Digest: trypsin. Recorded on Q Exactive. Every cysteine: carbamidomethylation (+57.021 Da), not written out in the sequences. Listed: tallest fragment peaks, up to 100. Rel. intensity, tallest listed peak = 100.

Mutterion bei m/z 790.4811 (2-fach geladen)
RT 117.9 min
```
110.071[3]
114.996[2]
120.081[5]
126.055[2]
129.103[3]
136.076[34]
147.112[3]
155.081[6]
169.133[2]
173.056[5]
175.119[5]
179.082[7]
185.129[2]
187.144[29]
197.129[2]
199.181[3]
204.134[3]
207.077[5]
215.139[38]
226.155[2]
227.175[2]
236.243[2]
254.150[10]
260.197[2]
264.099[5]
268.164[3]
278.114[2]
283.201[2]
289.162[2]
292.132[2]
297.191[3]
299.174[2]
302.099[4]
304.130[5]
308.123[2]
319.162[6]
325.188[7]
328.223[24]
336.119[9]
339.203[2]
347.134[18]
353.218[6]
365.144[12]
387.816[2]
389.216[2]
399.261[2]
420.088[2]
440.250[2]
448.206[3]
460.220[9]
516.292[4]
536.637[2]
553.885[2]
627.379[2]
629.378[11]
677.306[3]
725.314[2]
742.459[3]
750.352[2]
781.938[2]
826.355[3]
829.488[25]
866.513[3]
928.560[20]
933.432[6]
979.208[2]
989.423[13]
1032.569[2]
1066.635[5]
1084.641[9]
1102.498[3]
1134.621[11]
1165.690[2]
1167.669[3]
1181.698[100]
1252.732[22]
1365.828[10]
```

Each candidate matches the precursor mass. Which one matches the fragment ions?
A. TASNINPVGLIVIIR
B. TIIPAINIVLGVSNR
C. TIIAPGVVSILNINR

The answer is C.

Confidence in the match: confident
Peak annotations: 155.081 [int. PG], 175.119 [y1], 185.129 [int. IA], 187.144 [a2], 197.129 [b2-H2O], 199.181 [int. II-CO], 215.139 [b2], 227.175 [int. II], 254.150 [int. PGV], 289.162 [y2], 325.188 [int. APGV], 328.223 [b3], 339.203 [int. IAPG], 353.218 [int. PGVV], 399.261 [b4], 440.250 [int. PGVVS], 516.292 [y4], 629.378 [y5], 742.459 [y6], 829.488 [y7], 928.560 [y8], 1066.635 [y10-H2O], 1084.641 [y10], 1181.698 [y11], 1252.732 [y12], 1365.828 [y13]